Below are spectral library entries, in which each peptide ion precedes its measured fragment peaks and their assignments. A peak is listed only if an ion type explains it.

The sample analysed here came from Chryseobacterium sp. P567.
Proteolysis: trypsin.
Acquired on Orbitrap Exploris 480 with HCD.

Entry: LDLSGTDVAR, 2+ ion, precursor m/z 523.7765
* 933.463 -> 35 y9
* 818.435 -> 46 y8
* 800.424 -> 7 y8-H2O
* 705.352 -> 100 y7
* 687.343 -> 10 y7-H2O
* 618.321 -> 50 y6
* 600.310 -> 3 y6-H2O
* 561.301 -> 7 y5
* 460.251 -> 7 y4
* 361.136 -> 6 internal SGTD
* 345.225 -> 33 y3
* 316.149 -> 4 internal DLS
* 298.138 -> 3 internal DLS-H2O
* 274.104 -> 4 internal GTD
* 246.155 -> 5 y2
* 229.130 -> 4 y2-NH3
* 229.118 -> 43 b2
* 201.123 -> 48 a2
* 175.119 -> 23 y1
* 158.092 -> 4 y1-NH3
How sure: almost certain, 99%

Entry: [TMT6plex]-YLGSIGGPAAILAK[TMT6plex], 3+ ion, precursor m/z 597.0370
* 1116.624 -> 20 b10
* 1088.629 -> 3 a10
* 1045.588 -> 12 b9
* 1017.591 -> 4 a9
* 877.497 -> 100 b7
* 859.486 -> 7 b7-H2O
* 849.500 -> 3 a7
* 820.476 -> 21 b6
* 815.555 -> 4 y6
* 763.455 -> 17 b5
* 745.445 -> 18 b5-H2O
* 744.518 -> 14 y5
* 735.460 -> 4 a5
* 673.481 -> 31 y4
* 650.371 -> 25 b4
* 632.360 -> 13 b4-H2O
* 622.374 -> 2 a4
* 563.339 -> 7 b3
* 560.397 -> 87 y3
* 506.317 -> 6 b2
* 447.313 -> 92 y2
* 393.234 -> 6 b1
* 376.276 -> 50 y1
* 283.140 -> 4 internal GGPA
* 240.134 -> 9 internal PAA
* 230.170 -> 17 cleaved tag
* 226.119 -> 5 internal GPA
* 212.103 -> 5 internal GGP
* 185.128 -> 3 internal AI
* 169.097 -> 11 internal PA
* 157.133 -> 5 internal AI-CO
* 155.081 -> 5 internal GP
* 141.102 -> 8 internal PA-CO
* 136.076 -> 6 imm. Y
How sure: almost certain, 99%

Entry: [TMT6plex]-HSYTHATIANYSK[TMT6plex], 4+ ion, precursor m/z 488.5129
* 926.467 -> 2 b6
* 855.430 -> 5 b5
* 723.389 -> 2 y4-NH3
* 718.372 -> 17 b4
* 700.361 -> 6 b4-H2O
* 690.378 -> 2 a4
* 663.344 -> 6 b10^2
* 626.371 -> 11 y3
* 617.324 -> 7 b3
* 606.321 -> 10 b9^2
* 599.316 -> 2 b3-H2O
* 570.803 -> 9 b8^2
* 561.798 -> 15 b8-H2O^2
* 514.261 -> 46 b7^2
* 505.256 -> 61 b7-H2O^2
* 463.737 -> 35 b6^2
* 463.308 -> 73 y2
* 454.731 -> 3 b6-H2O^2
* 454.262 -> 3 b2
* 445.298 -> 3 y2-H2O
* 428.219 -> 30 b5^2
* 419.214 -> 8 b5-H2O^2
* 376.276 -> 78 y1
* 367.230 -> 3 b1
* 343.176 -> 6 b7^3
* 309.494 -> 2 b6^3
* 232.157 -> 4 y2^2
* 230.170 -> 19 cleaved tag
* 209.103 -> 2 internal HA
* 136.076 -> 100 imm. Y
* 110.071 -> 31 imm. H
How sure: highly likely, 90%

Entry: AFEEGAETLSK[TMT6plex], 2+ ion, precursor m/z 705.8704
* 1192.628 -> 3 y9
* 1063.580 -> 9 y8
* 934.539 -> 30 y7
* 916.531 -> 4 y7-H2O
* 877.518 -> 12 y6
* 806.481 -> 36 y5
* 788.470 -> 9 y5-H2O
* 677.439 -> 61 y4
* 659.431 -> 4 y4-H2O
* 576.392 -> 47 y3
* 463.308 -> 100 y2
* 406.159 -> 6 internal FEE
* 387.152 -> 5 internal EEGA
* 376.276 -> 46 y1
* 359.156 -> 5 internal GAET
* 348.155 -> 11 b3
* 316.114 -> 13 internal EEG
* 298.103 -> 14 internal EEG-H2O
* 277.118 -> 17 internal FE
* 259.093 -> 18 internal EE
* 258.109 -> 10 internal EGA
* 249.123 -> 5 internal FE-CO
* 241.082 -> 13 internal EE-H2O
* 240.098 -> 5 internal EGA-H2O
* 231.097 -> 7 internal ET
* 230.170 -> 32 cleaved tag
* 219.113 -> 50 b2
* 213.087 -> 8 internal ET-H2O
* 201.087 -> 9 internal AE
* 191.118 -> 76 a2
* 187.072 -> 4 internal EG
* 120.081 -> 51 imm. F
How sure: almost certain, 99%